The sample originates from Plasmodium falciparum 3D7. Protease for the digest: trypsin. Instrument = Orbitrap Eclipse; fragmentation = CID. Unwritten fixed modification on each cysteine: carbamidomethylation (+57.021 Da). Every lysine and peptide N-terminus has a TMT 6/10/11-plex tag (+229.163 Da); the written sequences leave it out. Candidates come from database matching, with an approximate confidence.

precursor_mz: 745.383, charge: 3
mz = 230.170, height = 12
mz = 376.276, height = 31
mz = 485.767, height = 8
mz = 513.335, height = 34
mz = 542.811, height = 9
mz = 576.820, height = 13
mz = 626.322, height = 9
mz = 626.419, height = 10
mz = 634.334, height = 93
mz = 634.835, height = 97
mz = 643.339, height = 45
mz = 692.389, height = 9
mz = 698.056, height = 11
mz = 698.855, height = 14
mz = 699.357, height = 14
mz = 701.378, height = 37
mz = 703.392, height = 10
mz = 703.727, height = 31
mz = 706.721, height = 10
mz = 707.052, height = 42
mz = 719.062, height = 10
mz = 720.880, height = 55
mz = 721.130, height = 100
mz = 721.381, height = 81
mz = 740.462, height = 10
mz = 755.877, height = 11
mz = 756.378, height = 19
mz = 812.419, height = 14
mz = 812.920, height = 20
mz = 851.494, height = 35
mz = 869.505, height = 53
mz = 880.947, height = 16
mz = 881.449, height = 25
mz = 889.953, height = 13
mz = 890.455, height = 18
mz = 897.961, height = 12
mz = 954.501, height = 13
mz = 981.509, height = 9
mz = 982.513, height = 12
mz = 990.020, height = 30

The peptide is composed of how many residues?
The peptide is 14 residues long.

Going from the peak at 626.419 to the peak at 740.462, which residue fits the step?
That is a gap of 114.043, so it matches asparagine (N) (residue mass 114.043).

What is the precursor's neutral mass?
Evaluating 3 × (m/z − 1.00728) gives 2233.127 Da.

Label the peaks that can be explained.
230.170	intact tag
376.276	y(1)+
485.767	b(6)++
513.335	y(2)+
576.820	b(8)-H3PO4++
626.419	y(3)+
634.334	b(9)-H3PO4++
634.835	b(9)-H3PO4++ 13C
698.855	b(10)-H3PO4++
699.357	b(10)-H3PO4++ 13C
740.462	y(4)+
755.877	b(11)-H3PO4++
756.378	b(11)-H3PO4++ 13C
812.419	b(12)-H3PO4++
812.920	b(12)-H3PO4++ 13C
851.494	y(5)-H2O+
869.505	y(5)+
880.947	b(13)-H3PO4++
881.449	b(13)-H3PO4++ 13C

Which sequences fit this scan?
1. LNNNRELS[Phospho]DENLHK, 99%

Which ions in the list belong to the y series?
y1, y2, y3, y4 and y5.

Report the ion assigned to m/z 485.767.
The annotation at m/z 485.767 is b(6)++, which stands for the first 6 residues (LNNNRE), charge 2+.